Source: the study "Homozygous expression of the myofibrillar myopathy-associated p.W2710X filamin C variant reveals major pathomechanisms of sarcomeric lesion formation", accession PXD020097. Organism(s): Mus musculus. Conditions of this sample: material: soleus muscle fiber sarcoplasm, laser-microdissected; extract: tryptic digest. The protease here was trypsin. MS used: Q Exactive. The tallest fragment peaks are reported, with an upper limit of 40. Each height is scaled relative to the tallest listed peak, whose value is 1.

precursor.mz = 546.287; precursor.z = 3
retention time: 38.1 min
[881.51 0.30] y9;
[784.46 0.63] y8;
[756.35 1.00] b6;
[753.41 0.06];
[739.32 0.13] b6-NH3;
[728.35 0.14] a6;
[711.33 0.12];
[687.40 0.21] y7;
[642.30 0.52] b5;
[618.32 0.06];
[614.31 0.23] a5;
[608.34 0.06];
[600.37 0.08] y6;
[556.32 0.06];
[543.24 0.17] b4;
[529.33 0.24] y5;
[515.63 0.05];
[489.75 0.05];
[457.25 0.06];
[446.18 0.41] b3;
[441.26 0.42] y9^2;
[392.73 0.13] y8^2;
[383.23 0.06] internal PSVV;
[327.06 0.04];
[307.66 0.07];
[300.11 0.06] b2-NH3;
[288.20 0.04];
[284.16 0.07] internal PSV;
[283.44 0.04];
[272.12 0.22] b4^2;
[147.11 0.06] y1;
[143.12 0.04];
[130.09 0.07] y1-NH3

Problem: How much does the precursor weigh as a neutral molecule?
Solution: Multiplying (m/z − 1.00728) by 3 gives a neutral mass of 1635.839 Da.

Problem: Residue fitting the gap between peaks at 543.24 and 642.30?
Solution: The distance between the peaks is 99.06, which fits the residue mass of valine (V), 99.07.

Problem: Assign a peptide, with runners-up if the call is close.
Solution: C(+57.02)REPVNPPSAPSVVK (confidence 0.99)

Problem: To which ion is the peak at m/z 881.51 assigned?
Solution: The ion at m/z 881.51 is y9, corresponding to the last 9 residues (PPSAPSVVK), charge 1+.

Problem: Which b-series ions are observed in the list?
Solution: b3, b4, b5 and b6.

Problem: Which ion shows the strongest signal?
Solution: It is b6 at m/z 756.35: the first 6 residues (CREPVN), charge 1+.

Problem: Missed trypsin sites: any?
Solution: Missed sites: 1, after R2.